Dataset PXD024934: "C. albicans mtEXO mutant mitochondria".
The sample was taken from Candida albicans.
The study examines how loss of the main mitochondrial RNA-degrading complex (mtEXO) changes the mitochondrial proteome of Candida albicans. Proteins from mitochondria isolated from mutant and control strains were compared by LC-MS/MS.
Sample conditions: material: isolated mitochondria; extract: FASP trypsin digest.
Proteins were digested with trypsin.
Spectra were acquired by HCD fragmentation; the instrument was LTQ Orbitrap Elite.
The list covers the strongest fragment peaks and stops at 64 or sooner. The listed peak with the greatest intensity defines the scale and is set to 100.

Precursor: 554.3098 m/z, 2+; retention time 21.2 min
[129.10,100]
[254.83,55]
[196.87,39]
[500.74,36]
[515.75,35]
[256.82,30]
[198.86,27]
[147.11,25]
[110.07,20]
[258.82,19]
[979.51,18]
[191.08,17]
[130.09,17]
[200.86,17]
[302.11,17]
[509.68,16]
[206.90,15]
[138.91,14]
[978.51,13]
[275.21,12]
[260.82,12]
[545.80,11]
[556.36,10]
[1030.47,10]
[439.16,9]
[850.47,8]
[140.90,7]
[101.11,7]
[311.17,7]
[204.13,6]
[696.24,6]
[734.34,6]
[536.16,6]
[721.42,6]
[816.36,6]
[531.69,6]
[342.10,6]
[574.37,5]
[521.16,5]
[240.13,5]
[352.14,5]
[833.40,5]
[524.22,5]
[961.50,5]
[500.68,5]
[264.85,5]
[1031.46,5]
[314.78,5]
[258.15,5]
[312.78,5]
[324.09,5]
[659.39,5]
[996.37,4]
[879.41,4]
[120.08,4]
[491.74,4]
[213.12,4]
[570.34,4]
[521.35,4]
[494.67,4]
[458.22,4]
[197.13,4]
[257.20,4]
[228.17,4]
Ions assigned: 147.11 (y1 +K); 275.21 (y2 +K); 521.35 (y4 +FV); 721.42 (y6 +AE); 850.47 (y7 +E); 979.51 (y8 +E); 258.15 (b2 +KE); 458.22 (b4 +EA); 734.34 (b6 +EF); 833.40 (b7 +V); 961.50 (b8 +K); 129.10 (y1-H2O); 130.09 (y1-NH3); 257.20 (y2-H2O); 240.13 (b2-H2O); 101.11 (a1); 545.80 (parent-NH3(2+)); 120.08 (imm(F))
Best candidate: KEEAEFVKK
Probability: 99%
Not ruled out: -
Mods: none
Chemical formula: C50H82N12O16
Precursor mass error: +7.1 ppm
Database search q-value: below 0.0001
Source protein: Obg-like ATPase 1 (YBN5, A0A1D8PDE8)
Residues: 184-192
Protein's organism: Candida albicans
Neutral mass: 1106.605 Da